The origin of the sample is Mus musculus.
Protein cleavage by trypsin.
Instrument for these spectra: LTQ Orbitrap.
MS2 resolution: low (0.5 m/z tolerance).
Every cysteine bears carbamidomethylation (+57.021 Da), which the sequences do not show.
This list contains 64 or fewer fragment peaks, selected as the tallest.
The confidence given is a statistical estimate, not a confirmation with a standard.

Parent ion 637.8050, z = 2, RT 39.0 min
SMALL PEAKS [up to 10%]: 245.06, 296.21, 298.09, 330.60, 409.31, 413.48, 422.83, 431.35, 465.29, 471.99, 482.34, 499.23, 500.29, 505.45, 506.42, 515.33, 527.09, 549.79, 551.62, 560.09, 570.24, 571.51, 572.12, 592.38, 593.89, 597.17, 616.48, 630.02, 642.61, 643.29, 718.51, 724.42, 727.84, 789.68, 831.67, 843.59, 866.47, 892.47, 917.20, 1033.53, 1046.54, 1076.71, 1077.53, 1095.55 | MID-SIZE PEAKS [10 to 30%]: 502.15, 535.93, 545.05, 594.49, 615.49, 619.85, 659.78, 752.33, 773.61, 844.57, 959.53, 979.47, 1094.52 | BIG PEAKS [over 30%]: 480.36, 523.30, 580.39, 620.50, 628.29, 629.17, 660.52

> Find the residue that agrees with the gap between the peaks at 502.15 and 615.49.
Delta = 113.34; match: leucine or isoleucine (L/I) (residue mass 113.08).

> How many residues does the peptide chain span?
11 residues.

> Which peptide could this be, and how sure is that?
DAEDALHNLDR[+6.0201]
Probability correct: 99%

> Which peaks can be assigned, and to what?
296.21 [y2] | 298.09 [b3-H2O] | 409.31 [y3] | 431.35 [b4] | 480.36 [y8^2] | 502.15 [b5] | 523.30 [y4] | 535.93 [y9-H2O^2] | 545.05 [y9^2] | 580.39 [y10^2] | 615.49 [b6] | 616.48 [b6 iso1] | 629.17 [parent-H2O^2] | 643.29 [y5-NH3] | 660.52 [y5] | 752.33 [b7] | 773.61 [y6] | 844.57 [y7] | 866.47 [b8] | 959.53 [y8] | 979.47 [b9] | 1094.52 [b10] | 1095.55 [b10 iso1]

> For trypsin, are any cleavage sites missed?
None were missed.